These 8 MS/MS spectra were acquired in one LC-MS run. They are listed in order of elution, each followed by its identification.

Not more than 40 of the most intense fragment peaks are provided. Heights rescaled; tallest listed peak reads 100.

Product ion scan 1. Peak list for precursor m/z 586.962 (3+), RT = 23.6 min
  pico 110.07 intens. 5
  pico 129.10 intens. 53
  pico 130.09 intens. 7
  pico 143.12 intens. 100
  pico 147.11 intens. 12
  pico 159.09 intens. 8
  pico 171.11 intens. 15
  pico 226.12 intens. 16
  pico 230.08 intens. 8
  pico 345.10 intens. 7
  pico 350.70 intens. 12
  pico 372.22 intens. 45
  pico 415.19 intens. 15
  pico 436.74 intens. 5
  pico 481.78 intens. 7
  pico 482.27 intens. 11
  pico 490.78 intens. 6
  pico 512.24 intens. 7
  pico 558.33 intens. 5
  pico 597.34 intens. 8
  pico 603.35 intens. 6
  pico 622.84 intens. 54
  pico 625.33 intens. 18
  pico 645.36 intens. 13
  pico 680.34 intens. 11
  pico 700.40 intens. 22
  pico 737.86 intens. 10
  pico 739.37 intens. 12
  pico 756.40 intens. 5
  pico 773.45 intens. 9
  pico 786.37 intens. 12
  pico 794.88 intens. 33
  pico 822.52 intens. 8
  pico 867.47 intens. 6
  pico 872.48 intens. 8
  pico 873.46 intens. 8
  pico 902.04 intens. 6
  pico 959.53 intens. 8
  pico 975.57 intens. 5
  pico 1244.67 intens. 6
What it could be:
#1 GINDDPSTWKSSVPGAK - near certain
Elemental formula: C76H119N21O27
Bond coverage: 9 of 16
Protein match: Iron-sulfur cluster carrier protein (Amuc_2037, B2UP76)
Location: 93-109
Species: Akkermansia muciniphila
Explained peaks: y1-18 at 129.10, y1-17 at 130.09, a2 at 143.12, y1 at 147.11, imm W at 159.09, b2 at 171.11, int. PGA at 226.12, int. ND at 230.08, int. NDD at 345.10, y4 at 372.22, y12^2+ at 622.84, y7 at 645.36, y13^2+ at 680.34, y14^2+ at 737.86, y8 at 773.45, y15-17^2+ at 786.37, y15^2+ at 794.88, y9 at 959.53, y12 at 1244.67

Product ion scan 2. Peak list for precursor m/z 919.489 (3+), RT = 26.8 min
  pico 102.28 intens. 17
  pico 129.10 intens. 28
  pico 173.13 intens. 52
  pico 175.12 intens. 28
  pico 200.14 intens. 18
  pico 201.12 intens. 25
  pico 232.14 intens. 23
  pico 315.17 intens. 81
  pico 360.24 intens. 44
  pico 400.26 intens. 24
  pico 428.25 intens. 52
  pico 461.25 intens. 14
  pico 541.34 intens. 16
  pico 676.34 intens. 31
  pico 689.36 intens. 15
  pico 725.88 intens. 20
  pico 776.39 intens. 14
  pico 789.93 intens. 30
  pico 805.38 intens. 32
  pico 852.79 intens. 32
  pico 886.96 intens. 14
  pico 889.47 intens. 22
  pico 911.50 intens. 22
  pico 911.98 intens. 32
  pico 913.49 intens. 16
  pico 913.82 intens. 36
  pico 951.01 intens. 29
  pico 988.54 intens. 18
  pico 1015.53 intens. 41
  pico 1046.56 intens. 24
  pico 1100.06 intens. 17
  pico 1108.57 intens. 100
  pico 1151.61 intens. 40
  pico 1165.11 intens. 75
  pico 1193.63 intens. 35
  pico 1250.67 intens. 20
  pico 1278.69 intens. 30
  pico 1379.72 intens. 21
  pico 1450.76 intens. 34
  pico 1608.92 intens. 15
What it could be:
#1 TVNILWEKQSNHLFKLEGSGDGKR - near certain
Elemental formula: C122H194N36O37
Bond coverage: 14 of 23
Protein match: Glycoside hydrolase family 2 sugar binding (Amuc_0290, B2UMS6)
Location: 107-130
Species: Akkermansia muciniphila
Explained peaks: a2 at 173.13, y1 at 175.12, b2 at 201.12, b3 at 315.17, y3 at 360.24, a4 at 400.26, b4 at 428.25, b5 at 541.34, y7 at 676.34, b12^2+ at 725.88, y8 at 805.38, y22^3+ at 852.79, y16^2+ at 886.96, precursor-18^3+ at 913.49, precursor-17^3+ at 913.82, y17^2+ at 951.01, y18^2+ at 1015.53, y10 at 1046.56, y19-17^2+ at 1100.06, y19^2+ at 1108.57, y20^2+ at 1165.11, y11 at 1193.63, b12 at 1450.76
Probable co-eluting peptide: NFKAEVYVLTKEEGGR, charge 2, m/z 920.48; its peaks: y2 at 232.14, b4 at 461.25, b6 at 689.36, y7 at 776.39, y8 at 889.47, y9 at 988.54, y10 at 1151.61, y11 at 1250.67, y12 at 1379.72

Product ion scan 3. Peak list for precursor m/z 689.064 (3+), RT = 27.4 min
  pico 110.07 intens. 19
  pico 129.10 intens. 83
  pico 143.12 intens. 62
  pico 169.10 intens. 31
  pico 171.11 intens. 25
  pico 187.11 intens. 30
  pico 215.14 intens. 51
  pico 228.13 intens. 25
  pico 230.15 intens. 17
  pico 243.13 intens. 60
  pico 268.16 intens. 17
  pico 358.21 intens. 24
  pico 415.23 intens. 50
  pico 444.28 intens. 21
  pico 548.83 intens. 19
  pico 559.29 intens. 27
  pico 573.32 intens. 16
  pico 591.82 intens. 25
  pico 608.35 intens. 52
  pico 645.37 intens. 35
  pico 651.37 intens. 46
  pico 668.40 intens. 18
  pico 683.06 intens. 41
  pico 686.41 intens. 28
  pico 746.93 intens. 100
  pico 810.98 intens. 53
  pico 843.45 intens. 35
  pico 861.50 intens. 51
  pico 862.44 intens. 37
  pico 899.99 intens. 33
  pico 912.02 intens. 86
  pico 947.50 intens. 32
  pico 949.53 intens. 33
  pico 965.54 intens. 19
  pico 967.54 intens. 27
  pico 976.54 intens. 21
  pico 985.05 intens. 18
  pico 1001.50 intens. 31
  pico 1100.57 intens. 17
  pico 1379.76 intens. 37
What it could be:
#1 IETTKIPADRIGELIGPGGK - very likely
Elemental formula: C91H157N25O29
Bond coverage: 9 of 19
Protein match: Polyribonucleotide nucleotidyltransferase (pnp, B2UNA9)
Location: 561-580
Species: Akkermansia muciniphila
Explained peaks: y1-18 at 129.10, int. IG-28 at 143.12, int. PA at 169.10, int. IG at 171.11, y2-17 at 187.11, a2 at 215.14, int. TK at 230.15, b2 at 243.13, int. IGP at 268.16, y4 at 358.21, y5 at 415.23, int. TTKI at 444.28, y11^2+ at 548.83, b5 at 573.32, y18^3+ at 608.35, y19^3+ at 651.37, b6-18 at 668.40, precursor-18^3+ at 683.06, b6 at 686.41, y15^2+ at 746.93, y16^2+ at 810.98, y17^2+ at 861.50, y18^2+ at 912.02, y19-18^2+ at 967.54, y19^2+ at 976.54, y14 at 1379.76

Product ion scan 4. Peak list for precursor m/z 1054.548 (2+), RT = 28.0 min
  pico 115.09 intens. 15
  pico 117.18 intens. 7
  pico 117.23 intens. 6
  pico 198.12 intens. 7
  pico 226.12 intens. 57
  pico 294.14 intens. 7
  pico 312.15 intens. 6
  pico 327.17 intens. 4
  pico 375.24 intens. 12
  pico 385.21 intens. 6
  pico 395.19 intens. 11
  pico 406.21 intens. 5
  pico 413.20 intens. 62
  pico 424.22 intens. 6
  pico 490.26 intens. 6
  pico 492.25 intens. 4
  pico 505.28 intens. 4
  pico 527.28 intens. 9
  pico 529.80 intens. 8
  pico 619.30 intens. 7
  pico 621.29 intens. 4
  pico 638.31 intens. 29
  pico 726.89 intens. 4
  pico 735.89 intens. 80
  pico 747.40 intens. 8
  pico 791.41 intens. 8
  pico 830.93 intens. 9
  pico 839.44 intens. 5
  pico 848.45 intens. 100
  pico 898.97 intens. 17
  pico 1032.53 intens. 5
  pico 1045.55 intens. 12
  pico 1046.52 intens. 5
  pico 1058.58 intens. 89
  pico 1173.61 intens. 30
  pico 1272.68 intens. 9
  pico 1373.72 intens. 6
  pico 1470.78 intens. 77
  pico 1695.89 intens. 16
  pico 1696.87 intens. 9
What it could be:
#1 [Gln->pyro-Glu]-QTVTPQPTVDPLTKEDISR - near certain
Elemental formula: C91H150N24O33
Bond coverage: 12 of 18
Protein match: OmpA/MotB domain protein (Amuc_0682, B2UPY4)
Location: 49-67
Species: Akkermansia muciniphila
Explained peaks: int. PQ-28 at 198.12, int. PQ at 226.12, b3-18 at 294.14, b3 at 312.15, int. TPQ at 327.17, y3 at 375.24, a4 at 385.21, b4-18 at 395.19, b4 at 413.20, int. TPQP at 424.22, y4 at 490.26, b5-18 at 492.25, y9^2+ at 529.80, y5 at 619.30, b6-17 at 621.29, b6 at 638.31, y13-18^2+ at 726.89, y13^2+ at 735.89, y6 at 747.40, y14-17^2+ at 791.41, y15-18^2+ at 839.44, y7 at 848.45, y16^2+ at 898.97, precursor-18^2+ at 1045.55, y9 at 1058.58, y10 at 1173.61, y11 at 1272.68, y12 at 1373.72, y13 at 1470.78, y15 at 1695.89

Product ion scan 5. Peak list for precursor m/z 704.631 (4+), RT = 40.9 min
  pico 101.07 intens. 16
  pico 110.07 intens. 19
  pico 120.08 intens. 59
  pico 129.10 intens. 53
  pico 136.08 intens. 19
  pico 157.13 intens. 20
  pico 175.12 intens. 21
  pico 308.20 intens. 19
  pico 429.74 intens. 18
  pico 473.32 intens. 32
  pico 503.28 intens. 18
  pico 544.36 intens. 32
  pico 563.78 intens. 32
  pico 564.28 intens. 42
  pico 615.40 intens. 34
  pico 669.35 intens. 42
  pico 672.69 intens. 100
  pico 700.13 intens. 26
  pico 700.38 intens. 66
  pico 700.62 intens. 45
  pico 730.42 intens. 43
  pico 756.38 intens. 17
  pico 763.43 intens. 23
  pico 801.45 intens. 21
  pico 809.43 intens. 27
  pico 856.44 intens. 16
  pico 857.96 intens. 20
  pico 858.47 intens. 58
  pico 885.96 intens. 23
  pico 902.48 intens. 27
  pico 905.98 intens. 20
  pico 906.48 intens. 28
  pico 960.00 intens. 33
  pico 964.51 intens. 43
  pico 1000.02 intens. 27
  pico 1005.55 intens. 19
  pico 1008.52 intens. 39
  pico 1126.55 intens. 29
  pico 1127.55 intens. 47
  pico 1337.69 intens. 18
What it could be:
#1 EAQEAHSFIRKVISDVFGADAAAKVR - very likely
Elemental formula: C124H199N37O38
Bond coverage: 9 of 25
Protein match: Triosephosphate isomerase (tpiA, B2UP29)
Location: 185-210
Species: Akkermansia muciniphila
Explained peaks: imm Q at 101.07, imm H at 110.07, imm F at 120.08, y1 at 175.12, y6^2+ at 308.20, y9^2+ at 429.74, y4 at 473.32, y10^2+ at 503.28, y5 at 544.36, y6 at 615.40, precursor-18^4+ at 700.13, precursor-17^4+ at 700.38, precursor-17^4+ iso1 at 700.62, y7 at 730.42, y8 at 801.45, b15^2+ at 856.44, y9 at 858.47, b16^2+ at 905.98, y10 at 1005.55, b21-18^2+ at 1127.55

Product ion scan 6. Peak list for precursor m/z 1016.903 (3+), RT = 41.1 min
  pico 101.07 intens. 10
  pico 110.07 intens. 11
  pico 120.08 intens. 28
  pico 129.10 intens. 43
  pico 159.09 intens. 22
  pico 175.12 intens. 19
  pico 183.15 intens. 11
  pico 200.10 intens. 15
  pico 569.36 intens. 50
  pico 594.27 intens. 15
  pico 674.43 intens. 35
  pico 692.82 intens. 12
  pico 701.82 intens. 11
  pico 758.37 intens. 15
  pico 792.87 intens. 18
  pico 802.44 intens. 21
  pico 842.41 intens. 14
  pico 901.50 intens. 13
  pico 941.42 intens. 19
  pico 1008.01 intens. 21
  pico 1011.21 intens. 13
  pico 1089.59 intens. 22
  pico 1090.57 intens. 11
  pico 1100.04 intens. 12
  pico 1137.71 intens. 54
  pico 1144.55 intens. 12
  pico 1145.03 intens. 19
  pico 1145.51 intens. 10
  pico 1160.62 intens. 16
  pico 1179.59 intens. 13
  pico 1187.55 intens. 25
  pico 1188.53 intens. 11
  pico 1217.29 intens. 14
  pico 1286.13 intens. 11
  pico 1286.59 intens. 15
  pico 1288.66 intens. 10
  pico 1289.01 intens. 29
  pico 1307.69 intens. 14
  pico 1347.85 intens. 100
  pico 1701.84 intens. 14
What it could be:
#1 GREPASNNDFVSQLSVPIPNKILNLAVR - very likely
Elemental formula: C134H222N40O41
Bond coverage: 7 of 27
Protein match: Uncharacterized protein (Amuc_1663, B2UM37)
Location: 60-87
Species: Akkermansia muciniphila
Explained peaks: imm Q at 101.07, imm F at 120.08, y1 at 175.12, y10^2+ at 569.36, b11^2+ at 594.27, y12^2+ at 674.43, b13-18^2+ at 692.82, b13^2+ at 701.82, b14^2+ at 758.37, b15-18^2+ at 792.87, b16-18^2+ at 842.41, b9 at 941.42, y10 at 1137.71, b11 at 1187.55, y12 at 1347.85

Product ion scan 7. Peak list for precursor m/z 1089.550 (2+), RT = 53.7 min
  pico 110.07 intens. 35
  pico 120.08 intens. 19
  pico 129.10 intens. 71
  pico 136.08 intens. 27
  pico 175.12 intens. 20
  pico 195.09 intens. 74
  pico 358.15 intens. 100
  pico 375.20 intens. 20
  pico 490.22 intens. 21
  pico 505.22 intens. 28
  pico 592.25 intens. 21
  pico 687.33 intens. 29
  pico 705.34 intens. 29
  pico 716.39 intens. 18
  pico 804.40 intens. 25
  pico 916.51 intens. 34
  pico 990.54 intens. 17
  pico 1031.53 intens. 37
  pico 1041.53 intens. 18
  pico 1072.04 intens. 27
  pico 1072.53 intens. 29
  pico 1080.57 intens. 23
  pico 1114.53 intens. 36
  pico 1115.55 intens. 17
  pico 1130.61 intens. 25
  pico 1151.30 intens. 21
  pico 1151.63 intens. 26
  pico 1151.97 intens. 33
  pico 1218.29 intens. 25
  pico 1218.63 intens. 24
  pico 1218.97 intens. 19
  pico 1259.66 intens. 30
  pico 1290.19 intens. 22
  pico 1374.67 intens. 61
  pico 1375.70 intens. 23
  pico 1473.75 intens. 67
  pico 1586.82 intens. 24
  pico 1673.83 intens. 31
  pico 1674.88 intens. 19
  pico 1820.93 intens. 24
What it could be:
#1 GHYFSIVDEVDSILIDEAR - very likely
Elemental formula: C97H148N24O33
Bond coverage: 14 of 18
Protein match: Protein translocase subunit SecA (secA, B2UPV6)
Location: 285-303
Species: Akkermansia muciniphila
Explained peaks: imm H at 110.07, imm F at 120.08, imm Y at 136.08, y1 at 175.12, b2 at 195.09, b3 at 358.15, y3 at 375.20, y4 at 490.22, b4 at 505.22, b5 at 592.25, b6-18 at 687.33, b6 at 705.34, y6 at 716.39, b7 at 804.40, y8 at 916.51, y9 at 1031.53, y10 at 1130.61, y11 at 1259.66, y12 at 1374.67, y13 at 1473.75, y14 at 1586.82, y15 at 1673.83, y16 at 1820.93

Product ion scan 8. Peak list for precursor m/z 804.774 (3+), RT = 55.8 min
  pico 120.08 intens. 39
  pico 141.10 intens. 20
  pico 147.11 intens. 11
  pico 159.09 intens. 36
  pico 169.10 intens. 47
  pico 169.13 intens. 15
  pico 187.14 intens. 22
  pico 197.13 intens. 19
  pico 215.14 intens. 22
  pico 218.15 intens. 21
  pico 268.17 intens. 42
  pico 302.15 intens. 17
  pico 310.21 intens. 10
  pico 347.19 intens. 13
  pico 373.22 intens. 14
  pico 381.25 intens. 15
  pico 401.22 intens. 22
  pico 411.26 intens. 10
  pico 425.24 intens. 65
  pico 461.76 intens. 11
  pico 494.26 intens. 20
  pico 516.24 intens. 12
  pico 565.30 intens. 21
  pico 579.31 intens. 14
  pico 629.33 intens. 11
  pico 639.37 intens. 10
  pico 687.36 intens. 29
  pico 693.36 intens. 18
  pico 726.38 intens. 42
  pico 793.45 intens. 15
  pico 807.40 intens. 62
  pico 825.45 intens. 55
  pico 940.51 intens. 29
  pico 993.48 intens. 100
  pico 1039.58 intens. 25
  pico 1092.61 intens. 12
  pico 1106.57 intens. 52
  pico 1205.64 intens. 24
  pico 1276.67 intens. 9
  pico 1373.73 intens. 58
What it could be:
#1 ITPVLDPGFVPAVLWNQAFEAK - near certain
Elemental formula: C116H174N26O30
Bond coverage: 16 of 21
Protein match: ROK family protein (Amuc_0590, B2UPF0)
Location: 7-28
Species: Akkermansia muciniphila
Explained peaks: imm F at 120.08, int. PA-28 at 141.10, y1 at 147.11, imm W at 159.09, int. PA at 169.10, a2 at 187.14, b2-18 at 197.13, b2 at 215.14, y2 at 218.15, int. VPA at 268.17, int. PGF at 302.15, int. PVL at 310.21, y3 at 347.19, int. PAVL at 381.25, int. PGFV at 401.22, b4 at 411.26, int. PVLD at 425.24, y4 at 494.26, y5 at 565.30, int. PVLDPG at 579.31, b6 at 639.37, y12^2+ at 687.36, y6 at 693.36, b8 at 793.45, y7 at 807.40, b9 at 940.51, y8 at 993.48, b10 at 1039.58, y9 at 1106.57, y11 at 1276.67, y12 at 1373.73

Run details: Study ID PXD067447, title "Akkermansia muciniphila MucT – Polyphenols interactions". Derived from Akkermansia muciniphila ATCC BAA-835. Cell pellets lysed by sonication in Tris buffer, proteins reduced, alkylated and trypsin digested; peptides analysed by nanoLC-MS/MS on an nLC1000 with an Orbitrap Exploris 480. Experimental condition: strain: MucT (ATCC BAA-835); material: cells; medium: basal medium; treatment: vehicle control; time: 21 h. Peptides were generated by digestion with trypsin. Spectra from Orbitrap Exploris 480, fragmentation method HCD.